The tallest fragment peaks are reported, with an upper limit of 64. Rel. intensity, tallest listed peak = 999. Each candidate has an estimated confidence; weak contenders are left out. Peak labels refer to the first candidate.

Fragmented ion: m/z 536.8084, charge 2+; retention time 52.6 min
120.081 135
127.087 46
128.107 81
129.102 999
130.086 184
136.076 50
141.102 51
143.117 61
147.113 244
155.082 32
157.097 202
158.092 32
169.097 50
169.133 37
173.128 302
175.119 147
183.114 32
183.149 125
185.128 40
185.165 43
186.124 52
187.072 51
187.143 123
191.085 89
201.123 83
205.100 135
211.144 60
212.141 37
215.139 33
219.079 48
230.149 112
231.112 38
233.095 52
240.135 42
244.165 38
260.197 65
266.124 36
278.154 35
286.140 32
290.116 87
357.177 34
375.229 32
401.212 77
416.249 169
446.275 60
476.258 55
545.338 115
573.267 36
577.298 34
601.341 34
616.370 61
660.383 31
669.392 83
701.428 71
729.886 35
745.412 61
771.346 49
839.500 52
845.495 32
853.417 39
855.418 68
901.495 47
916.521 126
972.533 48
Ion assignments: y1 +R = 175.119, y3 +SL = 375.229, y4 +A = 446.275, y5 +V = 545.338, y7 +GV = 701.428, y10 +GGT = 916.521, b2 +GV = 157.097, y1-NH3 = 158.092, a2 = 129.102, a3 = 186.124
Peptide call: GVGGTGVVASLR (confidence 99%)
Mods: none | Chemical formula: C45H81N15O15 | Theoretical neutral mass: 1071.6037 Da | Protein's organism: Cupriavidus metallidurans | Measured neutral mass: 1071.602 Da | Order taken from the database: G1-V2, G3-T5, G6-V7, S10-L11

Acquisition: Sample: Cupriavidus metallidurans CH34. Sample details: medium: Tris-buffered mineral salt medium with sodium gluconate. Digestion: trypsin. How were the spectra acquired? On Orbitrap Exploris 480, using HCD.